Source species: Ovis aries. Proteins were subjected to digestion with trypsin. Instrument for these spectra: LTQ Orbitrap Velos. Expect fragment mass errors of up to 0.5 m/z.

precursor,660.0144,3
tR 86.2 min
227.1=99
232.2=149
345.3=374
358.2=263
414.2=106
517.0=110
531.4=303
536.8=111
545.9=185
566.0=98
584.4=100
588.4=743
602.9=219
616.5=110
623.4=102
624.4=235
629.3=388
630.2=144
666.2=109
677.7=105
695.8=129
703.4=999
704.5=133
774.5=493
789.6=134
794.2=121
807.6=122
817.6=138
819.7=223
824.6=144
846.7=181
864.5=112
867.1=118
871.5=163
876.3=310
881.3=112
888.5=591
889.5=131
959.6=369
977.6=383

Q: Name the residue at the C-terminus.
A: It is arginine (R).

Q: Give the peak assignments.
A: 703.4 is y6, 588.4 is y5, 888.5 is y8, 774.5 is y7, 977.6 is b9, 345.3 is y3, 959.6 is b9-H2O, 531.4 is y4, 602.9 is b11²⁺, 545.9 is b10²⁺, 871.5 is y8-NH3, 232.2 is y2, 817.6 is b15²⁺, 789.6 is b7-H2O, 704.5 is y6+i, 695.8 is b13²⁺, 807.6 is b7, 864.5 is b8, 536.8 is y14³⁺ or b10-H2O²⁺

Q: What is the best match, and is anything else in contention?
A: EAIGHWLGLLNADGWIGR
Probability correct: 0.99
Other possibilities: nothing close

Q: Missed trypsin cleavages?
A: Missed sites: 0.

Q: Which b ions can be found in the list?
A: b7, b8, b9, b10, b11, b13 and b15.